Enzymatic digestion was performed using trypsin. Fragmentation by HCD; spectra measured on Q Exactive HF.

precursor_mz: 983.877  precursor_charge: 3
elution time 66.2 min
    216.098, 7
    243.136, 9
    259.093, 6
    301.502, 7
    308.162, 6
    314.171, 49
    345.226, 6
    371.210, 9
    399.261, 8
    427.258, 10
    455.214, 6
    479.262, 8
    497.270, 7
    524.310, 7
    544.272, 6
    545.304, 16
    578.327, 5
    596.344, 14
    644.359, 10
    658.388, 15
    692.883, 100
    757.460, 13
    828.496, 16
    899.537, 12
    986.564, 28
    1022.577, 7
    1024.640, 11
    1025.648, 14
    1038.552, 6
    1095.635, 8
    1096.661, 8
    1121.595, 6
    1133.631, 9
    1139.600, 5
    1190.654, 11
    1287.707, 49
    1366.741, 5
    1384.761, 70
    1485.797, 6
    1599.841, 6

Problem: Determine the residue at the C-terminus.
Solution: R, that is, arginine.

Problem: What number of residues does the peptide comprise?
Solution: Residue count: 31.

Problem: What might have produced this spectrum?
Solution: LAELPLGGTAVGTGINTPPGFSAAVIAEVAR
Confidence in the match: high

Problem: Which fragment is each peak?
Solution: 345.226 y3 | 545.304 y5 | 658.388 y6 | 757.460 y7 | 828.496 y8 | 899.537 y9 | 986.564 y10 | 1133.631 y11 | 1190.654 y12 | 1287.707 y13 | 644.359 y13 2+ | 1384.761 y14 | 692.883 y14 2+ | 1485.797 y15 | 1599.841 y16 | 314.171 b3 | 427.258 b4 | 524.310 b5 | 1366.741 y14-H2O | 399.261 a4 | 216.098 int. NT | 243.136 int. EL | 497.270 int. PLGGTA

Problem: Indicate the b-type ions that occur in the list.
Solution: b3, b4 and b5.

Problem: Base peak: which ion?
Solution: m/z 692.883 = y14 2+; the last 14 residues (PPGFSAAVIAEVAR), charge 2+.

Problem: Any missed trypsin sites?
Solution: Zero missed sites.